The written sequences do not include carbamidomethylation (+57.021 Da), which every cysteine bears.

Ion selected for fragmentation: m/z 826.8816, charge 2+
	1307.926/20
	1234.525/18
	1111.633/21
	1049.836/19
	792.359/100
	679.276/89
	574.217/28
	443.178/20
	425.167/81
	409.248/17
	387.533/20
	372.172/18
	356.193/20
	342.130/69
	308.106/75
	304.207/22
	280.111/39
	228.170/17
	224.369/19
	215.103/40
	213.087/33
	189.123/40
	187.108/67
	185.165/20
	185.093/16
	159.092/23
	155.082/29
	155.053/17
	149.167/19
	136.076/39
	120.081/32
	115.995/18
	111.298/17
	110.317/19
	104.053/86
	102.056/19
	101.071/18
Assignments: imm(E) (102.06), imm(M) (104.05), imm(F) (120.08), y(2) (189.12), a(2) (280.11), b(2) (308.11), internal-PDE (342.13), internal-PDET (443.18), internal-PDETM (574.22), b(5) (679.28), b(6) (792.36), b(10) (1234.53)
Candidate: CFIEEIPDETMVIG, 0.85
Modified residues: only the fixed ones
Precursor mass error: +0.8 ppm
Intensity explained: 49%
Backbone bonds with an ion: 5 of 13
Specificity: one end was not made by the enzyme
Residues whose order the peaks leave open: C1-F2, I3-E5, P7-T10, M11-V12, I13-G14

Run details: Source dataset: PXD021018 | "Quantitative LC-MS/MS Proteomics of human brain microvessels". Species of origin: Homo sapiens. Experimental condition: material: brain microvessels; extract: tryptic peptides (FASP). The digesting enzyme was trypsin. Mass spectrometer Q Exactive HF, fragmentation HCD.